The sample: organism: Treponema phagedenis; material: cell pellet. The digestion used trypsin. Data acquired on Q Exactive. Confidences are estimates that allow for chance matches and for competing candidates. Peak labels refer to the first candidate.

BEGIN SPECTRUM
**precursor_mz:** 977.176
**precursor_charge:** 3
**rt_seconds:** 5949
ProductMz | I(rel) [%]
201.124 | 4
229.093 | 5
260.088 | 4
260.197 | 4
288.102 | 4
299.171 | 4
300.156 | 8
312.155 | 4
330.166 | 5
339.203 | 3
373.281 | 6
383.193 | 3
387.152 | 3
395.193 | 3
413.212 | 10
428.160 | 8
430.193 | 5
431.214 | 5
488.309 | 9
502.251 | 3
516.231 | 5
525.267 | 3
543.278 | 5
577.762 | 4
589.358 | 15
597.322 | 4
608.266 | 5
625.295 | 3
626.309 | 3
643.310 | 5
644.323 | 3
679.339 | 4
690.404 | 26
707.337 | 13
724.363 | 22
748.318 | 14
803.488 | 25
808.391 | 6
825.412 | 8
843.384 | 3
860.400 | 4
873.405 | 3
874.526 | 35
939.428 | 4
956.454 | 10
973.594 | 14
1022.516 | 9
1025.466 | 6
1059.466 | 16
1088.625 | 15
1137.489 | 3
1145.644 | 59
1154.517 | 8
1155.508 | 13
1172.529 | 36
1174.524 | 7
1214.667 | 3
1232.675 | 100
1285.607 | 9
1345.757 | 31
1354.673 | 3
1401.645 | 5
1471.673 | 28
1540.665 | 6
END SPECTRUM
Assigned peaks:
  260.20 y2 +LK
  373.28 y3 +L
  488.31 y4 +D
  589.36 y5 +T
  690.40 y6 +T
  803.49 y7 +L
  874.53 y8 +A
  973.59 y9 +V
  1088.63 y10 +D
  1145.64 y11 +G
  1232.68 y12 +S
  1345.76 y13 +I
  299.17 b3 +AIN
  413.21 b4 +N
  625.30 b6 +PD
  724.36 b7 +V
  825.41 b8 +T
  956.45 b9 +M
  1172.53 b11 +SE
  1285.61 b12 +I
  1471.67 b14 +AD
  1214.67 y12-H2O
  608.27 b6-NH3
  707.34 b7-NH3
  808.39 b8-NH3
  939.43 b9-NH3
  1025.47 b10-H2O
  1154.52 b11-H2O
  1155.51 b11-NH3
  201.12 internal-VT
  229.09 internal-NN
  260.09 internal-SGD
  300.16 internal-IAD
  312.16 internal-PDV
  330.17 internal-SEI
  431.21 internal-LTTD
Suggested sequence: AINNPDVTMSEIADLISGDVALTTDLLK
Reliability: 99%
Elemental formula: C126H213N31O46S; Matched intensity: 80%; Bond coverage: 21 of 27; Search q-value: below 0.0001; Residues whose order the peaks leave open: A1-N3, P5-D6, S10-E11, A13-D14, L27-K28